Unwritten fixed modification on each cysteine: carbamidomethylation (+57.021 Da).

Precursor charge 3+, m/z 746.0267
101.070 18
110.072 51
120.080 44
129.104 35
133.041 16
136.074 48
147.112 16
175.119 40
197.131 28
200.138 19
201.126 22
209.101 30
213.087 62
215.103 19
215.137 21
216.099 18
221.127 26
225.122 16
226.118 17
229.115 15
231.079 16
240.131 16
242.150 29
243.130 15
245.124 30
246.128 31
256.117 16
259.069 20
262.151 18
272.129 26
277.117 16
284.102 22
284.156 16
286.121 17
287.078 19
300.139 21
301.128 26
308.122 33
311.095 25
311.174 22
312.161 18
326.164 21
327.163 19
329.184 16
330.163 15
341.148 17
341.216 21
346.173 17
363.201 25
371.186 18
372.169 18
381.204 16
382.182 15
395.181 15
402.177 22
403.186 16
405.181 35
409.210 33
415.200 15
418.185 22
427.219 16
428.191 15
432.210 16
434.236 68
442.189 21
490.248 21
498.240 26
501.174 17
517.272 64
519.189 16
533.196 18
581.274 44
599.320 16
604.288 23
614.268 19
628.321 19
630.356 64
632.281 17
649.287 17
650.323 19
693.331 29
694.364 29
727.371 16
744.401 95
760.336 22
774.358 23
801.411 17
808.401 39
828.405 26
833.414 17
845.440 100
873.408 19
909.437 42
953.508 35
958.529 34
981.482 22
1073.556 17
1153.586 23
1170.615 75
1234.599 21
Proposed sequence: VDGSCLQLEPDLTNLM[+15.9949]ATSR
Probability: 99%
Next best: nothing close
Molecular formula: C91H154N26O35S2
Monoisotopic mass: 2235.0511 Da
Mass error: +3.2 ppm
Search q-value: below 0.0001
Species: Oryctolagus cuniculus
Assignments:
175.119 → y1
215.103 → b2
245.124 → y2-NH3
262.151 → y2
272.129 → b3
311.174 → LTN-H2O internal
329.184 → LTN internal
341.148 → b4-H2O
346.173 → y3-NH3
363.201 → y3
427.219 → PDLT internal
434.236 → y4
501.174 → b5-H2O
517.272 → y5-CH4SO
519.189 → b5
581.274 → y5
614.268 → b6-H2O
630.356 → y6-CH4SO
632.281 → b6
694.364 → y6
744.401 → y7-CH4SO
760.336 → b7
808.401 → y7
873.408 → b8
909.437 → y8
958.529 → y9-CH4SO
1073.556 → y10-CH4SO
1170.615 → y11-CH4SO
1234.599 → y11

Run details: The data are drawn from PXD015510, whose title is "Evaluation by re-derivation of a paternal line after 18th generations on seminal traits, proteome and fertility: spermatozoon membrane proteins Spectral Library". The sample under study is from Oryctolagus cuniculus cuniculus. Sample details: strain: paternal line R; material: spermatozoa. Digest: trypsin. The instrument in this experiment was TripleTOF 5600.